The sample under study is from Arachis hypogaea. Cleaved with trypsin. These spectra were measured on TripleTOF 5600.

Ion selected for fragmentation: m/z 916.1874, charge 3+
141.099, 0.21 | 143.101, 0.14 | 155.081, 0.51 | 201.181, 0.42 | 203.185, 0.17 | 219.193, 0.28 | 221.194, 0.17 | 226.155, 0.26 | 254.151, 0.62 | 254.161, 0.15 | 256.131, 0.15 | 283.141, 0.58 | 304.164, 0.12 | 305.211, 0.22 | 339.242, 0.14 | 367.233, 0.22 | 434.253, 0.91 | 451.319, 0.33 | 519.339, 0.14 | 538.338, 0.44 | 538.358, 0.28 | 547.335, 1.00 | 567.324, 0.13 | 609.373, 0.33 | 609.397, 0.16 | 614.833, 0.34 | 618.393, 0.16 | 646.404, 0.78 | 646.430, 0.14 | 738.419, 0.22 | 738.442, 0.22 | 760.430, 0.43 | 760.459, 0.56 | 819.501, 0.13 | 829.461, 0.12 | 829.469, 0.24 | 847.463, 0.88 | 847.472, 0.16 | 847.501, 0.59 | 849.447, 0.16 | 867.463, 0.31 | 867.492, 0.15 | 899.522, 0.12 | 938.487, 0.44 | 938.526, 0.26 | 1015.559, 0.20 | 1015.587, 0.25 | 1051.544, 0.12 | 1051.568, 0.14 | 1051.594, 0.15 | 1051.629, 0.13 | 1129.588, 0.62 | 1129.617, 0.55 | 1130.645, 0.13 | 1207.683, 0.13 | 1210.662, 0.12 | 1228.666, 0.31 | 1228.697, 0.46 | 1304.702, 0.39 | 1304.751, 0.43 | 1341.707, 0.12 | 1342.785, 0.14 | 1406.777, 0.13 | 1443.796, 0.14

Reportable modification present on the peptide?
Yes, this peptide has an iTRAQ 8-plex tag on the N-terminus and an iTRAQ 8-plex tag on K21.

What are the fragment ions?
| m/z | ion |
|---|---|
| 451.32 | y1 +K[iTRAQ8plex] |
| 538.36 | y2 +S |
| 609.40 | y3 +A |
| 738.42 | y4 +E |
| 867.46 | y5 +E |
| 938.53 | y6 +A |
| 1051.59 | y7 +L |
| 1207.68 | y9 +GV |
| 1304.75 | y10 +P |
| 434.25 | b1 +[iTRAQ8plex]-E |
| 547.34 | b2 +L |
| 646.40 | b3 +V |
| 760.46 | b4 +N |
| 847.47 | b5 +S |
| 1015.56 | b7 +PA |
| 1129.62 | b8 +N |
| 1228.70 | b9 +V |
| 849.45 | y5-18 |
| 567.32 | y8-17^2+ |
| 829.47 | b5-18 |
| 1210.66 | b9-18 |
| 519.34 | a2 |
| 155.08 | PG internal |
| 254.15 | PGV internal |
| 256.13 | SPA internal |
| 283.14 | PAN internal |
| 367.23 | PGVL internal |
| 305.21 | tag ion |

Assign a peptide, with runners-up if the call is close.
[iTRAQ8plex]-ELVNSPANVLTPGVLAEEASK[iTRAQ8plex] [almost certain]

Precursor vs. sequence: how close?
The calculated value is m/z 916.1864, and the resulting error is +1.1 ppm.

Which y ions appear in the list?
y1, y2, y3, y4, y5, y6, y7, y9 and y10.